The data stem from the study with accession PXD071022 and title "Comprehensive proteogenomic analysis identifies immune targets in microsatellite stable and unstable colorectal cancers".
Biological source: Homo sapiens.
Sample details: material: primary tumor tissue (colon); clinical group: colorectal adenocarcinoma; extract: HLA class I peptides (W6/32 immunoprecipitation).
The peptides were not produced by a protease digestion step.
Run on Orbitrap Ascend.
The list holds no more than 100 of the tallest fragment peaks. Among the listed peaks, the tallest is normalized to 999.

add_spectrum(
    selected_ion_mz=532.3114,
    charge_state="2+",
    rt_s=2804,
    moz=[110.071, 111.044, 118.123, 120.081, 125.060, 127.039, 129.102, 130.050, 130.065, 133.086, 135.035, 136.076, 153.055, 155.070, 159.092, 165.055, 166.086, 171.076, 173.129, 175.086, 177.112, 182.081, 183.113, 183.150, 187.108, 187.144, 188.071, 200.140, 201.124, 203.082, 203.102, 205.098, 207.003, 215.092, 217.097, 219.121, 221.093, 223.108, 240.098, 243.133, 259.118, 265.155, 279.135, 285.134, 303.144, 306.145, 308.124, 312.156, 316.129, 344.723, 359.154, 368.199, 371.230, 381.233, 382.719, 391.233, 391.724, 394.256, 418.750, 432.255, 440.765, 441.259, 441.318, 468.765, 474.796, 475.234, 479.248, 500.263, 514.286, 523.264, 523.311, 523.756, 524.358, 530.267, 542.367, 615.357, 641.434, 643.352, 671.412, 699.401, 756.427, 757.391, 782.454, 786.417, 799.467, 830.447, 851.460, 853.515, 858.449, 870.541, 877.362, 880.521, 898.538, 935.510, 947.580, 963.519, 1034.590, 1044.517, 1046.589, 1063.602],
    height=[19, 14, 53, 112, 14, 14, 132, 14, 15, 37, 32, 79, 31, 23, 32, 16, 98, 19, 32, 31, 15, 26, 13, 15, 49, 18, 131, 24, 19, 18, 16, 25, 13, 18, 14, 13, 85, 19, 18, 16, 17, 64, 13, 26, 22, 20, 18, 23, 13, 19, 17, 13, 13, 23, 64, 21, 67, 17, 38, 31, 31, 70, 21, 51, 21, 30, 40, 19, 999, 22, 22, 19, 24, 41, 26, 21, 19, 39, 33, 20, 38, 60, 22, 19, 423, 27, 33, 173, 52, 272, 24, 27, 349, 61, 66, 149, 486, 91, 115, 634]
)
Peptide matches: {"KAKLTEQVF": 0.99}
PTMs: none | Monoisotopic mass: 1062.6073 Da | Mass error: +0.8 ppm | Intensity explained: 26% | Bonds covered: 6 of 8 | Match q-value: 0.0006 | Source protein: Alanine aminotransferase 1 (GPT, P24298) | Residues: 389-397 | Measured neutral mass: 1062.608 Da | Order not shown by the fragments: K1-A2, K3-L4
Assignments: b(7) (799.467), b(8) (898.538), a(8) (870.541), imm(F) (120.081), y(1) (166.086), b(8)-NH3^2+ (441.259), b(7)-NH3^2+ (391.724), y(2) (265.155), b(6) (671.412), b(8)-H2O^2+ (440.765), b(8)-H2O (880.521), b(5) (542.367), b(2) (200.140), b(5)-H2O (524.358), prec-H2O^2+ (523.311), b(7)-H2O^2+ (391.233), b(4) (441.318), internal-TEQ (359.154), b(2)-NH3 (183.113)